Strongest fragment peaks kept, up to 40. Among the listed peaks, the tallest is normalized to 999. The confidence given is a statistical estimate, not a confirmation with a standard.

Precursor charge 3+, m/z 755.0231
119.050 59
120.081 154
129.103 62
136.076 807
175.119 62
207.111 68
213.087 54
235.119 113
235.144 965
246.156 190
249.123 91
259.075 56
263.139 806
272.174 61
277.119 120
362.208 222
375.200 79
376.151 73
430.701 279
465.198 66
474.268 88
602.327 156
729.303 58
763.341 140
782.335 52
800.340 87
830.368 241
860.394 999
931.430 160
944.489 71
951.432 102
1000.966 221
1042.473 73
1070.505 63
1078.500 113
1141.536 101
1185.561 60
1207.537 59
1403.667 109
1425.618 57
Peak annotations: 175.119 is y1+, 246.156 is y2+, 375.200 is y3+, 474.268 is y4+, 763.341 is y6+, 860.394 is y7+, 430.701 is y7++, 931.430 is y8+, 1078.500 is y9+, 1207.537 is y10+, 1425.618 is y12+, 830.368 is y14++, 951.432 is y16++, 1000.966 is y17++, 263.139 is b2+, 362.208 is b3+, 1185.561 is b10+, 1403.667 is b12+, 235.144 is a2+, 235.119 is internal PH, 249.123 is internal EF-CO, 277.119 is internal EF, 729.303 is internal PHSMEF, 120.081 is imm(F), 136.076 is imm(Y)
Interpretation: VYVIEPHSMEFAPC[Carbamidomethyl]Q[Deamidated]VEAR [confident, 99%]
Mods: carbamidomethylation on C14 and deamidation on Q15; Bonds covered: 13 of 18; From protein: Nuclear pore membrane glycoprotein 210 (NUP210, Q8TEM1); Protein positions: 530-548; Taxon: Homo sapiens

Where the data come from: Origin (species): Homo sapiens. Protease used: trypsin. Fragmentation was done with HCD.